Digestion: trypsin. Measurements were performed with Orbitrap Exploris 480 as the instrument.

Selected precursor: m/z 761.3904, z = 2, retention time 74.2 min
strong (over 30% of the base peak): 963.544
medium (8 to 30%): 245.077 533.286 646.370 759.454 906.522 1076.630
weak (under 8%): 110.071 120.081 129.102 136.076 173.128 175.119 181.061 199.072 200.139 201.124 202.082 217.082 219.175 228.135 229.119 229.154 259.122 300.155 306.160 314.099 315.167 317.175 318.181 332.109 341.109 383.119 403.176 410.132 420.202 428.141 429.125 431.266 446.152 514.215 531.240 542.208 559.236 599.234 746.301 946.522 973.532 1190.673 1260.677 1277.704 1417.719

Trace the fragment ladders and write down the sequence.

In neutral form, the 2+ precursor at m/z 761.3904 has a mass of 1520.766 Da.

From the C-terminus, the y series, with water plus one proton (19.018) as its origin:
y1 175.119: +156.101 = R
y2 306.160: +131.041 = M
y3 420.202: +114.042 = N
y4 533.286: +113.084 = L/I
y5 646.370: +113.084 = L/I
y6 759.454: +113.084 = L/I
y7 906.522: +147.068 = F
y8 963.544: +57.022 = G
y9 1076.630: +113.086 = L/I
y10 1190.673: +114.043 = N
y11 1277.704: +87.031 = S
Taking the last y ion from MH+ leaves 244.07 = a gap (could be D + E, or M(+15.99) + P, in either order)

b series | from N-terminus | start H+ (1.007):
b2 245.077: +244.070 = a gap (could be D + E, or M(+15.99) + P, in either order)
b3 332.109: +87.032 = S
b4 446.152: +114.043 = N
b5 559.236: +113.084 = L/I

That gives (244.070 Da)SNLGFLLLNMR; these steps do not settle the rest. Read L as L or I.

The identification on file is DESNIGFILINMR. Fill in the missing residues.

The gap of 244.070 is DE, calculated 244.070.
Whole peptide: calculated 1520.766 Da, measured 1520.766.

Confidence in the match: firm
Explained peaks: Imm-F 120.081, y1 175.119, NI-CO internal 200.139, SN internal 202.082, a2 217.082, NI internal 228.135, b2 245.077, y2 306.160, b3-H2O 314.099, SNI internal 315.167, IGF internal 318.181, b3 332.109, y3-NH3 403.176, y3 420.202, b4-H2O 428.141, b4-NH3 429.125, IGFI internal 431.266, b4 446.152, a5 531.240, y4 533.286, b5-NH3 542.208, b5 559.236, b6-NH3 599.234, y5 646.370, b7-NH3 746.301, y6 759.454, y7 906.522, y8-NH3 946.522, y8 963.544, y9 1076.630, y10 1190.673, y11-NH3 1260.677, y11 1277.704